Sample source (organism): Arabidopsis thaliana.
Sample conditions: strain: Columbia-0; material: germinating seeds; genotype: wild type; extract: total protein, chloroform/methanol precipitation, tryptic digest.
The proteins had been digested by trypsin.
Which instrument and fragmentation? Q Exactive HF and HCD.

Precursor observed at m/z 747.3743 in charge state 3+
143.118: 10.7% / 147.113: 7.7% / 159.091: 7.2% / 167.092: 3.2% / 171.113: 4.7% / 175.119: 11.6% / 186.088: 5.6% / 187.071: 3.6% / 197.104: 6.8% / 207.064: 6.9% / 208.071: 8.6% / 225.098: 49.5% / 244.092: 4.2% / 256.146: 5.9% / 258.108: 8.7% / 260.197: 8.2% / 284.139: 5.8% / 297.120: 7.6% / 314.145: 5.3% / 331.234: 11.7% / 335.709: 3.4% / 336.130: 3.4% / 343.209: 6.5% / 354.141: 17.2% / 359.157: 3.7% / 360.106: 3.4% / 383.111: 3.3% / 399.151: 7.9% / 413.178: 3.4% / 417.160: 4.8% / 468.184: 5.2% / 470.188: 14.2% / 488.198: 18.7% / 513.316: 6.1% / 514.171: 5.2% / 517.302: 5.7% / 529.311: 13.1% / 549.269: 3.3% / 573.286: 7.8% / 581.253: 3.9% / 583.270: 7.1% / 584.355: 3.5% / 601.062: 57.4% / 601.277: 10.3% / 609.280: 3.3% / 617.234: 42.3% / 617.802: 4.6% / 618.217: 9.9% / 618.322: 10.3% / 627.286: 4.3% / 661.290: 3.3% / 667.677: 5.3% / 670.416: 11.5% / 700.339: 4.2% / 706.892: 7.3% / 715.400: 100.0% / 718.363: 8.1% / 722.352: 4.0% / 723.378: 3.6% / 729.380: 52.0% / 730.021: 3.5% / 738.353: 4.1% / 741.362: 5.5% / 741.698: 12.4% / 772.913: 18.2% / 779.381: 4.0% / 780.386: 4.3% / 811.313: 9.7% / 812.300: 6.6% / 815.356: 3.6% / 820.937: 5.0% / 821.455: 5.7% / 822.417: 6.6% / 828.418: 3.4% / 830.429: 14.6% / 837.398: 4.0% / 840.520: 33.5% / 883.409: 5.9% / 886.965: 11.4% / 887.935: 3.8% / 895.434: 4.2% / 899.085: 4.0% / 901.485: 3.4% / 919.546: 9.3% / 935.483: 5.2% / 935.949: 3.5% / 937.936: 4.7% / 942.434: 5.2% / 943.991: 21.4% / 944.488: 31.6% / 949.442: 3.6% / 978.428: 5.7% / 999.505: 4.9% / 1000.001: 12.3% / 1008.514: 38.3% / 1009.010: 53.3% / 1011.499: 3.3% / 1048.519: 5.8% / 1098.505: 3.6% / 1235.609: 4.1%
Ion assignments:
175.119 → y1
529.311 → y5
919.546 → y8
715.400 → y13²⁺
772.913 → y14²⁺
830.429 → y15²⁺
886.965 → y16²⁺
943.991 → y17²⁺
1008.514 → y18²⁺
718.363 → y19³⁺
225.098 → b2
354.141 → b3
468.184 → b4
661.290 → b12²⁺
706.892 → y13-NH3²⁺
935.483 → y17-NH3²⁺
999.505 → y18-H2O²⁺
1000.001 → y18-NH3²⁺
336.130 → b3-H2O
197.104 → a2
741.698 → precursor-NH3³⁺
399.151 → internal DDPA
944.488 → y17²⁺ 13C
1009.010 → y18²⁺ 13C
Assignment: SHENIDDPARADVYKPSLGR
Chance of being right: 90%
Also possible: -
Modified residues: none; Share of listed intensity explained: 44%; Neutral mass: 2239.101 Da; Stretches of unproven order: P8-D12, V13-K15, P16-G19